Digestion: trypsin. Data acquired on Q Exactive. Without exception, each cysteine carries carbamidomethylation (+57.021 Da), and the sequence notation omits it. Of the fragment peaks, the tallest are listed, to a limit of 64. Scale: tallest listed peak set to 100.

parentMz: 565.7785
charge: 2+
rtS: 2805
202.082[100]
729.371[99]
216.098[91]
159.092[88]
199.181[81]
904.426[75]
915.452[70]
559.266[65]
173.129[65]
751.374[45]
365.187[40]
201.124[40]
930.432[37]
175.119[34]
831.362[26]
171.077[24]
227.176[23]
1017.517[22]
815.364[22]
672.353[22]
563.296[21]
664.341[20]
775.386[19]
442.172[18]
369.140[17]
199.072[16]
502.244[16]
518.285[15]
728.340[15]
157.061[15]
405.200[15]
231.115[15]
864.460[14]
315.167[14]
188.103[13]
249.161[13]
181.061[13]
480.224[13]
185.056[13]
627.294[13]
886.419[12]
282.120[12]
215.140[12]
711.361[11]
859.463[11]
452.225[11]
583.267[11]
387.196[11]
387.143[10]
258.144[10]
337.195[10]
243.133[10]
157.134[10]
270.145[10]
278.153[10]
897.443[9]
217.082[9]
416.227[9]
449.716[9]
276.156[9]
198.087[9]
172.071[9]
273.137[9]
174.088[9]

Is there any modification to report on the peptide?
No reportable modification.

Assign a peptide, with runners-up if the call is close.
TNWGIGHSMK
Posterior probability: 99%
Alternatives: none

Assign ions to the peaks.
278.153  y2 +MK
365.187  y3 +S
502.244  y4 +H
559.266  y5 +G
672.353  y6 +I
729.371  y7 +G
915.452  y8 +W
216.098  b2 +TN
711.361  y7-H2O
897.443  y8-H2O
449.716  y8-NH3++
198.087  b2-H2O
199.072  b2-NH3
442.172  b4-NH3
188.103  a2
282.120  internal-GHS
159.092  imm W

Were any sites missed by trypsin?
No, none.

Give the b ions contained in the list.
b2.

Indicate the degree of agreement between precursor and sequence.
The calculated m/z is 565.7742, so the error is +7.6 ppm.